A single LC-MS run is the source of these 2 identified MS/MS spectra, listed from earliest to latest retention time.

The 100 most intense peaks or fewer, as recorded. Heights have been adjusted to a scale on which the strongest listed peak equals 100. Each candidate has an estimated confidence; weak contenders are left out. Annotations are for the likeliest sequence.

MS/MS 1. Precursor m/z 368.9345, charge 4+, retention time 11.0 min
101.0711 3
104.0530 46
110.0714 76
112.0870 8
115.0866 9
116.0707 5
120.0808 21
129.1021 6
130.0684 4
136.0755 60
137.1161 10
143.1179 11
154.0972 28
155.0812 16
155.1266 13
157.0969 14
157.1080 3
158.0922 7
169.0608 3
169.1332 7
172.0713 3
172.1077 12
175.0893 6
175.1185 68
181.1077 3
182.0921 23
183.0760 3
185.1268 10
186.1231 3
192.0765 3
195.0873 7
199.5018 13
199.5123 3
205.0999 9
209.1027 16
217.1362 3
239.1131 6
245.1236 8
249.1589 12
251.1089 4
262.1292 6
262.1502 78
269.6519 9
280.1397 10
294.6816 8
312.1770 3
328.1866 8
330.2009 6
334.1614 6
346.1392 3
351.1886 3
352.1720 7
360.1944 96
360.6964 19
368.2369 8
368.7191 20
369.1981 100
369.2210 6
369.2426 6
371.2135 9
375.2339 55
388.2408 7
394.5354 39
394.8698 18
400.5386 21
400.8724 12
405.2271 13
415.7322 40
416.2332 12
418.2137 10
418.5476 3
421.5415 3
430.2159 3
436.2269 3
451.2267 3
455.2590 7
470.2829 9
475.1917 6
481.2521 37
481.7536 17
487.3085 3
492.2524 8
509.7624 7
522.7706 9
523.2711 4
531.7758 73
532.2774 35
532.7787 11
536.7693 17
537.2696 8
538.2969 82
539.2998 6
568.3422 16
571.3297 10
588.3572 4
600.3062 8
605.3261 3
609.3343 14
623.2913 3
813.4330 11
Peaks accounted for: 175.1185 -> y1 +R, 388.2408 -> y3 +GR, 487.3085 -> y4 +V, 588.3572 -> y5 +T, 294.6816 -> y5^2, 330.2009 -> y6^2 +A, 415.7322 -> y8^2 +GN, 481.2521 -> y9^2 +M, 531.7758 -> y10^2 +T, 600.3062 -> y11^2 +H, 400.5386 -> y11^3, 157.1080 -> y1-H2O, 158.0922 -> y1-NH3, 371.2135 -> y3-NH3, 470.2829 -> y4-NH3, 571.3297 -> y5-NH3, 813.4330 -> y8-NH3, 522.7706 -> y10-H2O^2, 175.0893 -> a2, 280.1397 -> int. AAH, 104.0530 -> imm(M), 110.0714 -> imm(H), 112.0870 -> imm(R-NH3), 400.8724 -> y11^3 isotope, 416.2332 -> y8^2 isotope, 481.7536 -> y9^2 isotope, 523.2711 -> y10-H2O^2 isotope, 532.2774 -> y10^2 isotope, 532.7787 -> y10^2 2nd isotope
ID: MAAHTMGNATVGRR 99%
PTMs: none; Intensity explained: 35%; Bond coverage: 9 of 13; From protein: Lamina-associated polypeptide 2, isoform alpha (TMPO, P42166); Location: 638-651; Taxon: Homo sapiens; Measured neutral mass: 1471.709 Da; Order taken from the database: M1-A3, G7-N8, G12-R13

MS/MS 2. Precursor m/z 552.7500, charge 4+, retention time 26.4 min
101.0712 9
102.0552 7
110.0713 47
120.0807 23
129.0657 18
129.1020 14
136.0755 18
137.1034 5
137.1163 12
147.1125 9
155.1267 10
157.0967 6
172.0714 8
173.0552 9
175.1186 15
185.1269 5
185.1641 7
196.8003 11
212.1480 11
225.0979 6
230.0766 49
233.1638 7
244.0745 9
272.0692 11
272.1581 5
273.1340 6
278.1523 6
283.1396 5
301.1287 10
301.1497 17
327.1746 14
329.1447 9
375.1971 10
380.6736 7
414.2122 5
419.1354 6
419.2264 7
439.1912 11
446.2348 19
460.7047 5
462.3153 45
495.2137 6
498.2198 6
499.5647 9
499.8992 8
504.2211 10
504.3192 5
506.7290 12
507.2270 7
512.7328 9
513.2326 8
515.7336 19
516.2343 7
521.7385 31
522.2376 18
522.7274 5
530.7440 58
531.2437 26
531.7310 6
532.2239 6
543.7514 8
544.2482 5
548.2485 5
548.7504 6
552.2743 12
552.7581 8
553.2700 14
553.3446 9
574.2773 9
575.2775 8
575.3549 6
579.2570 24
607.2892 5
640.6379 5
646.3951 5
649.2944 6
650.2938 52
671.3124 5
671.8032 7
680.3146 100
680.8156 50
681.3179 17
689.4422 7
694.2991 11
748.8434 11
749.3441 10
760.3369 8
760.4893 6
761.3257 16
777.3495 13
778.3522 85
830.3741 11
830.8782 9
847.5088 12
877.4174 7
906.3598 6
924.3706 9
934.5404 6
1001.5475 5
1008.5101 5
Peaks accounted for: 175.1186 -> y1 +R, 375.1971 -> y3 +AE, 446.2348 -> y4 +A, 574.2773 -> y11^2, 680.3146 -> y13^2 +PD, 748.8434 -> y14^2 +H, 499.5647 -> y14^3, 830.3741 -> y15^2 +Y, 640.6379 -> y17^3 +FL, 671.3124 -> y13-H2O^2, 671.8032 -> y13-NH3^2, 272.0692 -> b2-NH3, 419.1354 -> b3-NH3, 532.2239 -> b4-NH3, 694.2991 -> b5-H2O, 101.0712 -> a1, 548.2485 -> parent-H2O^4, 414.2122 -> int. LYH, 102.0552 -> imm(E), 110.0713 -> imm(H), 120.0807 -> imm(F), 136.0755 -> imm(Y), 499.8992 -> y14^3 isotope, 680.8156 -> y13^2 isotope, 681.3179 -> y13^2 2nd isotope, 749.3441 -> y14^2 isotope, 830.8782 -> y15^2 isotope
ID: QC[+57.0215]FLYHPDRNSGSAEAAER 99%
PTMs: carbamidomethylation on C2; Intensity explained: 32%; Bond coverage: 8 of 18; From protein: DnaJ homolog subfamily C member 30, mitochondrial (DNAJC30, Q96LL9); Location: 72-90; Taxon: Homo sapiens; Measured neutral mass: 2206.971 Da; Order taken from the database: Q1-C2, F3-L4, P7-D8, R9-E15, A17-E18

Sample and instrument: Biological source: Homo sapiens. The sample: strain: HEK293; material: cells; extract: total proteome; method: SILAC labelling; fraction: 02. The enzyme used for digestion was trypsin. Fragmentation = HCD.